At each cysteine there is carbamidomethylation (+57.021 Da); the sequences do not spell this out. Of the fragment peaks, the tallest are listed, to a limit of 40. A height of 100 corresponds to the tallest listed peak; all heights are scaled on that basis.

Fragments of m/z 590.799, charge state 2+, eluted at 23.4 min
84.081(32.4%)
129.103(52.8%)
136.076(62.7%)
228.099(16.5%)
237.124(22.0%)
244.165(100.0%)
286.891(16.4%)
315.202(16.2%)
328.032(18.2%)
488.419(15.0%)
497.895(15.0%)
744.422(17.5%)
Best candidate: DGTYNLTTAPK
Match confidence: 0.90
PTMs: none; Molecular formula: C51H81N13O19; Calculated monoisotopic mass: 1179.5772 Da; Matched intensity: 73%; Backbone bonds with an ion: 3 of 10; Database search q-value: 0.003; From protein: Xaa-Pro aminopeptidase (SMACR_04549, A0A8S8ZHE1); Residues the ladder does not order: D1-Y4, N5-T8, P10-K11
Fragment matches: 244.17 y2, 136.08 Y immonium, 129.10 y1-H2O, 84.08 K-NH3 immonium, 744.42 y7, 315.20 y3

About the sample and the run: organism=Sordaria macrospora. Experimental condition: genotype: wild type; medium: SWG medium. Proteins were digested with trypsin. Instrument and fragmentation method: Q Exactive HF, HCD.